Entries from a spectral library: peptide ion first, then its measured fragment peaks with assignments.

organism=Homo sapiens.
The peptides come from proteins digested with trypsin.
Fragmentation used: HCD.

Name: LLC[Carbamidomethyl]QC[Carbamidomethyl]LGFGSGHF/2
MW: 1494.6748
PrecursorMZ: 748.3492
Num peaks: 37
110.072 76 immonium H
133.044 752 immonium C(cam)
133.065 43
178.051 39
178.066 233
199.181 956 a2
210.026 63
227.176 446 b2
246.129 42 internal-LC[Carbamidomethyl]-CO
272.070 70
274.122 176 internal-LC[Carbamidomethyl]
289.097 498 internal-C[Carbamidomethyl]Q
303.146 173 y2
358.118 39
360.168 206 y3
387.206 366 b3
447.200 173 y4
449.131 273 internal-C[Carbamidomethyl]QC[Carbamidomethyl]
471.206 50
486.212 44 y5-H2O
504.221 513 y5
543.228 56
562.212 63 internal-LC[Carbamidomethyl]QC[Carbamidomethyl]
626.749 175 y11-NH3(2+)
635.260 373 y11(2+)
651.284 296 y6
708.311 999 y7
821.396 601 y8
963.424 53 y9-H2O
981.431 669 y9
982.421 330
1092.475 345
1093.461 145
1109.488 272 y10
1252.502 63
1268.511 59
1269.515 455 y11
Match confidence: confident, 99%

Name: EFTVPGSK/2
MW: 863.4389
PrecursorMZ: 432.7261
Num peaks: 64
69.034 14
70.066 33 immonium P
71.086 13
72.081 262 immonium V
74.061 92 immonium T
84.045 16 immonium E-H2O
84.081 28 immonium K-NH3
85.011 24
86.097 72
87.044 20
92.017 51
98.985 216
102.055 29 a1
103.021 15
120.081 76 immonium F
123.117 13
127.039 25
129.102 36 y1-H2O
133.086 30
143.118 23
144.102 23
147.113 21 y1
155.070 16
155.081 16 internal-PG
155.118 21
159.065 15
160.042 25
173.128 87 internal-TV-CO
175.096 18
176.020 13
177.112 15
178.053 101
196.063 15
201.124 33 internal-TV
208.953 80
210.025 39
210.950 95
216.135 16 y2-H2O
218.104 22
218.141 29
231.113 152
234.144 49 y2
242.113 41 internal-PGS
249.123 148 a2
259.107 45 b2-H2O
260.126 20
277.118 22 b2
283.174 16
291.166 69 y3
314.150 14
320.918 29
322.917 22
332.158 21
342.144 64
360.155 144 b3-H2O
370.208 65 y4-H2O
382.082 22
388.219 999 y4
397.204 18
400.091 39
413.218 203
441.213 31
487.288 67 y5
588.335 133 y6
Match confidence: confident, 99%

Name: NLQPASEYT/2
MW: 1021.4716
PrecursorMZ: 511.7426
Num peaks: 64
72.082 60
74.061 203 immonium T
84.045 144 immonium E-H2O
84.081 40
86.097 399 immonium L/I
88.040 85
101.071 391 immonium Q
102.055 145 y1-H2O
110.071 42
120.066 611 y1
129.102 57
136.076 999 immonium Y
141.102 27 internal-PA-CO
143.081 26
145.061 41
161.092 42
169.098 45 internal-PA
171.076 27
175.119 51
178.053 32
183.113 41
189.087 63 internal-SE-CO
199.071 44 internal-SE-H2O
200.139 287 a2
217.082 44 internal-SE
228.134 158 b2
242.150 43 internal-LQ
245.161 29
256.129 54 internal-PAS
265.118 87 y2-H2O
274.187 79
283.129 178 y2
297.157 40 internal-QPA
322.140 27
339.166 60 b3-NH3
349.150 30
356.192 266 b3
367.162 88
367.695 47
376.148 44
380.140 41
385.171 196 internal-PASE
417.720 53
478.192 29
490.262 29
495.218 71
497.937 28
520.243 77
530.221 29
547.321 44
548.233 86 internal-PASEY
612.296 30
637.325 32
638.313 49
649.277 62 y6-H2O
667.293 61 y6
722.342 29 b7-H2O
723.329 58 b7-NH3
734.385 49
740.359 74 b7
757.385 36
791.396 31
833.492 38
834.429 36
Match confidence: probable, 95%